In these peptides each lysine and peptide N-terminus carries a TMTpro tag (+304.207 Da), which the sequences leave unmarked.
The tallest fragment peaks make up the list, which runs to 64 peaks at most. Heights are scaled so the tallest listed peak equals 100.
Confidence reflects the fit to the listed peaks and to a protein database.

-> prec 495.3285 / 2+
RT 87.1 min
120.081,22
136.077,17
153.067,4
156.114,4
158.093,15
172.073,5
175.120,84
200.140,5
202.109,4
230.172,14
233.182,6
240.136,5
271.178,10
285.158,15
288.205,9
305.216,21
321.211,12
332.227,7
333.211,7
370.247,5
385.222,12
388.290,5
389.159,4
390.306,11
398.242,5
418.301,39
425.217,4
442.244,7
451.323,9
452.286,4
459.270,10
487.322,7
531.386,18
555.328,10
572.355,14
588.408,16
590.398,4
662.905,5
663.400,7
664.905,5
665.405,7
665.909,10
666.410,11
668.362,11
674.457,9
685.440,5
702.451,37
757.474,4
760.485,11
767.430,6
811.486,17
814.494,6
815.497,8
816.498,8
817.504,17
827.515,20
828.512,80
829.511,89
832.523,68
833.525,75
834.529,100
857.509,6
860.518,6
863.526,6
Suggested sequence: LLGLGGR (likely)
Annotation: 175.120 y1, 459.270 y5, 572.355 y6, 418.301 b1, 531.386 b2, 588.408 b3, 158.093 y1-NH3, 385.222 y4-NH3, 442.244 y5-NH3, 555.328 y6-NH3, 390.306 a1, 285.158 internal GLGG, 305.216 intact tag

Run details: Source species: Mus musculus. Sample details: run type: fraction series; material: hippocampus; fraction: 15. Peptides were generated by digestion with trypsin. Fragmentation: HCD; instrument: Orbitrap Exploris 480.